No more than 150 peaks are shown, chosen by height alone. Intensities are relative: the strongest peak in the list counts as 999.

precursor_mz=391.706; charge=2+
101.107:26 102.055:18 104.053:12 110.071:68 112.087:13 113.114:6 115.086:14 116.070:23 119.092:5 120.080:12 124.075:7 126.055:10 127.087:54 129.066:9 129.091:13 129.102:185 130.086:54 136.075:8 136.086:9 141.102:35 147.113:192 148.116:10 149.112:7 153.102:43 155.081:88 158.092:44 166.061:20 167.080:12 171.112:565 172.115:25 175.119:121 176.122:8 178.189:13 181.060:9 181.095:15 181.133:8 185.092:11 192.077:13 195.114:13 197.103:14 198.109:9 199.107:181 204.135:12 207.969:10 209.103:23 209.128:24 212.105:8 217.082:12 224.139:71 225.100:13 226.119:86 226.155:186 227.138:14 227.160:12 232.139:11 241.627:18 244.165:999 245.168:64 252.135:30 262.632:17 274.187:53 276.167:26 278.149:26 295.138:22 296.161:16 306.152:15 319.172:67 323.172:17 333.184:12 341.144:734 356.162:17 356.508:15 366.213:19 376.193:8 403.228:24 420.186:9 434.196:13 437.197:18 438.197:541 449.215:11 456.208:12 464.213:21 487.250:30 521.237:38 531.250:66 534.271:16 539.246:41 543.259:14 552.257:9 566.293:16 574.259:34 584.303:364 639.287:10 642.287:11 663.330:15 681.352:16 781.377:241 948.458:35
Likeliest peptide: TPPGADPK (prob. 0.99)
Modified residues: none
Elemental formula: C34H55N9O12
Monoisotopic mass: 781.3970 Da
Share of listed intensity explained: 74%
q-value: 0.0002
Neutral mass: 781.397 Da
Stretches of unproven order: G4-D6
Peak assignments: imm K 101.107; int. PG-CO 127.087; int. GA 129.066; y1-H2O 129.102; y1-NH3 130.086; y1 147.113; y1 13C 148.116; int. PG 155.081; a2 171.112; a2 13C 172.115; b2-H2O 181.095; int. PP 195.114; b2 199.107; int. PGA 226.119; y2-H2O 226.155; y2-NH3 227.138; y2-H2O 13C 227.160; y2 244.165; y2 13C 245.168; int. PPG 252.135; b3-H2O 278.149; b3 296.161; int. PPGA 323.172; int. PGAD 341.144; int. PPGAD 438.197; y5 487.250; b6-H2O 521.237; b6 539.246; y6-H2O 566.293; y6 584.303; y7 681.352

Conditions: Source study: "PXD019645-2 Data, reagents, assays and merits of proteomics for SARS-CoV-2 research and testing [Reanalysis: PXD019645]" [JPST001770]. Proteolytic enzyme: trypsin. Which instrument? Orbitrap Fusion Lumos.